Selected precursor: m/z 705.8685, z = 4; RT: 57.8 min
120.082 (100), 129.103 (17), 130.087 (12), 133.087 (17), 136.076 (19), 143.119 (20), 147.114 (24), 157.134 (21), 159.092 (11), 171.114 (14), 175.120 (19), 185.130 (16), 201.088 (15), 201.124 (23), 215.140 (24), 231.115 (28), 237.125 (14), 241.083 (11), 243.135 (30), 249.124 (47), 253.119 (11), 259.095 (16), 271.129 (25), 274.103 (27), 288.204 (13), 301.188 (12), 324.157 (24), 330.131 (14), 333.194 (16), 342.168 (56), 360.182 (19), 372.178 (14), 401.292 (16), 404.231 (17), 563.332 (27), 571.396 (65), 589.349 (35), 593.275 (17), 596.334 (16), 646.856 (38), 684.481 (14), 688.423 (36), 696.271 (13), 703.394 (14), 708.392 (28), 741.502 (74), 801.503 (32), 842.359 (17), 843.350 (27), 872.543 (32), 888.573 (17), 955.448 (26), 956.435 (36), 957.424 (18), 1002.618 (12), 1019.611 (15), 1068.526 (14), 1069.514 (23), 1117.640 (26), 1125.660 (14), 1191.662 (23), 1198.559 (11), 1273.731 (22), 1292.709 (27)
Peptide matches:
1. EFNGQHFILEEAITGDFALVK[+57.0215]AWK: 40%
2. something else: 60%
Neutral mass: 2819.445 Da
Fragment annotation:
ion	m/z
y1	147.114
y2	333.194
y3	404.231
y4	589.349
y5	688.423
y6	801.503
y7	872.543
y8	1019.611
y10	1191.662
y10²⁺	596.334
y11	1292.709
y11²⁺	646.856
y12²⁺	703.394
y1-H2O	129.103
y1-NH3	130.087
b6-NH3	696.271
b7-H2O	842.359
b7-NH3	843.350
b8-H2O	955.448
b8-NH3	956.435
b9-H2O	1068.526
b9-NH3	1069.514
b10-NH3	1198.559
a2	249.124
int. AI-CO	157.134
int. AI	185.130
int. EA	201.088
int. IT	215.140
int. EE-H2O	241.083
int. LE	243.135
int. EE	259.095
int. TGD	274.103
int. EEA	330.131
int. LEE	372.178
imm F	120.082
imm W	159.092

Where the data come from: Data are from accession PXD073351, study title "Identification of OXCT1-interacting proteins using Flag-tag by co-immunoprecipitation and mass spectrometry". Derived from Homo sapiens. Sample details: strain: Huh7; material: cells; extract: Flag immunoprecipitate, in-gel trypsin digest. Peptides were generated by digestion with trypsin. MS2 spectra: HCD, acquired on Q Exactive HF-X.